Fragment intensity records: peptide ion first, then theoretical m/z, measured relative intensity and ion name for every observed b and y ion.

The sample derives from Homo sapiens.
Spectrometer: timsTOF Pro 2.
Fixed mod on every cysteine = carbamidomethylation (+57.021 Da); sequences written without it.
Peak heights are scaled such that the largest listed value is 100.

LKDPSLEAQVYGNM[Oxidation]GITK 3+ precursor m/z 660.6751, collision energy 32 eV
	(357.21 33) "b(3)"
	(418.27 24) "y(4)"
	(427.73 57) "b(8) 2+"
	(450.22 61) "y(8) 2+"
	(491.76 100) "b(9) 2+"
	(499.75 46) "y(9) 2+"
	(541.30 38) "b(5)"
	(565.30 43) "y(5)"
	(654.38 80) "b(6)"
	(679.34 39) "y(6)"
	(720.36 37) "y(13) 2+"
	(736.37 72) "y(7)"
	(783.42 22) "b(7)"
	(812.41 29) "y(15) 2+"
	(854.46 41) "b(8)"
	(899.43 72) "y(8)"
	(982.52 41) "b(9)"
	(998.50 30) "y(9)"
	(1081.59 23) "b(10)"
	(1126.56 17) "y(10)"

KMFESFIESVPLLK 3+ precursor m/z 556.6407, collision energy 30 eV
	(260.20 46) "y(2)"
	(373.28 30) "y(3)"
	(407.21 31) "b(3)"
	(470.33 100) "y(4)"
	(536.25 51) "b(4)"
	(550.26 30) "b(9) 2+"
	(569.40 29) "y(5)"
	(623.29 78) "b(5)"
	(656.43 44) "y(6)"
	(770.35 83) "b(6)"
	(770.41 21) "y(13) 2+"
	(785.48 86) "y(7)"
	(883.44 31) "b(7)"
	(898.56 46) "y(8)"
	(1012.48 21) "b(8)"
	(1099.51 20) "b(9)"

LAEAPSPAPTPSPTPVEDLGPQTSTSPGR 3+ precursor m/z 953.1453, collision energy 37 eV
	(416.23 66) "y(4)"
	(465.74 98) "y(9) 2+"
	(494.25 95) "y(10) 2+"
	(550.79 100) "y(11) 2+"
	(604.30 83) "y(6)"
	(705.35 6) "y(7)"
	(770.88 79) "y(15) 2+"
	(930.46 42) "y(9)"
	(987.49 69) "y(10)"
	(1119.57 51) "b(12)"
	(1344.64 43) "y(13)"

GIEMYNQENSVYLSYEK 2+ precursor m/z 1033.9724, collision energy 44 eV
	(431.20 71) "b(4)"
	(439.22 70) "y(3)"
	(526.25 44) "y(4)"
	(594.26 100) "b(5)"
	(639.33 39) "y(5)"
	(708.30 28) "b(6)"
	(802.40 31) "y(6)"
	(836.36 19) "b(7)"
	(901.47 18) "y(7)"
	(965.40 37) "b(8)"
	(988.50 57) "y(8)"
	(1079.45 30) "b(9)"
	(1102.54 59) "y(9)"

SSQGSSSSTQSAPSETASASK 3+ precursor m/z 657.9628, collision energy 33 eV
	(439.22 81) "y(9) 2+"
	(780.37 99) "y(8)"
	(806.87 100) "y(17) 2+"
	(809.33 44) "b(9)"
	(877.43 74) "y(9)"
	(937.39 31) "b(10)"
	(948.46 41) "y(10)"

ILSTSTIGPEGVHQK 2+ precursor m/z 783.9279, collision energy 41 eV
	(314.21 82) "b(3)"
	(794.42 76) "y(7)"
	(851.44 78) "y(8)"
	(964.52 100) "y(9)"
	(1056.56 80) "b(11)"
	(1065.57 76) "y(10)"
	(1152.60 50) "y(11)"
	(1253.65 57) "y(12)"
	(1340.68 10) "y(13)"

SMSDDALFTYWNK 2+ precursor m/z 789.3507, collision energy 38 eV
	(610.30 85) "y(4)"
	(711.35 100) "y(5)"
	(858.41 60) "y(6)"
	(867.36 48) "b(8)"
	(1042.54 96) "y(8)"

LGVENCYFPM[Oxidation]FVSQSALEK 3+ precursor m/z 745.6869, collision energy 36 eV
	(547.31 45) "y(5)"
	(626.82 100) "y(11) 2+"
	(762.40 95) "y(7)"
	(861.47 39) "y(8)"
	(983.43 86) "b(8)"

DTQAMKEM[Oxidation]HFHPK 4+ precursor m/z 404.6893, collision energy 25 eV
	(244.17 77) "y(2)"
	(345.14 48) "b(3)"
	(381.22 92) "y(3)"
	(416.18 48) "b(4)"
	(528.29 95) "y(4)"
	(535.27 42) "y(8) 2+"
	(600.79 66) "y(9) 2+"
	(636.30 100) "y(10) 2+"

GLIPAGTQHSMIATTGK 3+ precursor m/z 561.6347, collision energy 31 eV
	(204.13 25) "y(2)"
	(284.20 17) "b(3)"
	(305.18 23) "y(3)"
	(381.25 21) "b(4)"
	(406.23 18) "y(4)"
	(473.24 24) "y(9) 2+"
	(477.27 19) "y(5)"
	(537.27 34) "y(10) 2+"
	(547.28 25) "b(11) 2+"
	(587.80 25) "y(11) 2+"
	(590.35 11) "y(6)"
	(616.31 22) "y(12) 2+"
	(651.83 35) "y(13) 2+"
	(700.35 100) "y(14) 2+"
	(721.39 16) "y(7)"
	(740.38 18) "b(15) 2+"
	(756.90 19) "y(15) 2+"
	(808.42 35) "y(8)"
	(813.44 9) "y(16) 2+"
	(875.47 6) "b(9)"
	(945.48 8) "y(9)"
	(1073.54 7) "y(10)"
	(1231.61 9) "y(12)"

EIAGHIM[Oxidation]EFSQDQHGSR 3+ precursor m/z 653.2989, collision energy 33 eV
	(243.13 53) "b(2)"
	(319.17 45) "y(3)"
	(350.16 60) "y(6) 2+"
	(456.23 70) "y(4)"
	(457.71 39) "y(8) 2+"
	(508.25 51) "b(5)"
	(522.74 83) "b(9) 2+"
	(531.24 63) "y(9) 2+"
	(584.29 99) "y(5)"
	(621.34 21) "b(6)"
	(669.28 85) "y(11) 2+"
	(687.80 57) "b(12) 2+"
	(699.32 32) "y(6)"
	(725.82 100) "y(12) 2+"
	(794.35 52) "y(13) 2+"
	(820.36 34) "b(14) 2+"
	(822.86 60) "y(14) 2+"
	(827.38 50) "y(7)"
	(858.38 85) "y(15) 2+"
	(897.41 37) "b(8)"
	(914.41 66) "y(8)"
	(1044.48 31) "b(9)"
	(1131.51 39) "b(10)"
	(1374.60 36) "b(12)"
	(1450.64 22) "y(12)"

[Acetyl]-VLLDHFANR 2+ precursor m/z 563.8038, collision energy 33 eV
	(255.17 83) "b(2)"
	(360.20 73) "y(3)"
	(368.25 30) "b(3)"
	(507.27 98) "y(4)"
	(620.34 79) "b(5)"
	(644.33 99) "y(5)"
	(759.35 100) "y(6)"
	(767.41 41) "b(6)"
	(838.45 57) "b(7)"
	(872.44 62) "y(7)"

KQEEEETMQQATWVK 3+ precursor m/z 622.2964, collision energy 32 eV
	(258.13 43) "b(4) 2+"
	(386.20 36) "b(3)"
	(430.73 36) "y(7) 2+"
	(432.26 27) "y(3)"
	(437.69 54) "b(7) 2+"
	(503.21 32) "b(8) 2+"
	(515.25 40) "b(4)"
	(533.31 19) "y(4)"
	(567.24 33) "b(9) 2+"
	(604.35 51) "y(5)"
	(631.27 33) "b(10) 2+"
	(644.29 33) "b(5)"
	(666.79 24) "b(11) 2+"
	(717.31 11) "b(12) 2+"
	(732.40 53) "y(6)"
	(773.33 70) "b(6)"
	(860.46 42) "y(7)"
	(874.38 100) "b(7)"
	(991.50 12) "y(8)"
	(1005.42 10) "b(8)"
	(1133.48 28) "b(9)"